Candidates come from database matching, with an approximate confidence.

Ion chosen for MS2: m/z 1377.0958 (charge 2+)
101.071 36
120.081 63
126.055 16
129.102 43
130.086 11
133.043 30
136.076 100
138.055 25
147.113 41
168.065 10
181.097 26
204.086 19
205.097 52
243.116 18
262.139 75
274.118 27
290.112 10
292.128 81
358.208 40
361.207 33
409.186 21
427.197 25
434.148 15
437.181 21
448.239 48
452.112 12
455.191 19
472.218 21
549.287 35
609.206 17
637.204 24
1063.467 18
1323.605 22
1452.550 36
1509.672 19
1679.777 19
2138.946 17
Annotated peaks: {"y1 +K": 147.113, "y2 +D": 262.139, "y3 +V": 361.207, "y4 +S": 448.239, "y5 +T": 549.287, "y13": 1509.672, "y15 +GI": 1679.777, "y19": 2138.946, "b2 +FG": 205.097, "b3 +S": 292.128, "b4 +Y": 455.191, "b13": 1452.550, "y1-H2O": 129.102, "y1-NH3": 130.086, "b3-H2O": 274.118, "b4-H2O": 437.181, "a4": 427.197, "Imm-Q": 101.071, "Imm-F": 120.081, "Imm-C(cam)": 133.043, "Imm-Y": 136.076}
Ranking:
  FGSYC(+57.02)PTTC(+57.02)GIADFLSNYQTSVDK plus a sodium ion in place of a proton (+21.982 Da), site not determined	very likely, 90%
Protein match: Fibrinogen gamma chain (FGG, F6W2Y1)
Taxon: Equus caballus
Neutral mass: 2752.177 Da

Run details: The sample originates from Equus caballus. Enzyme: trypsin. The instrument was Q Exactive.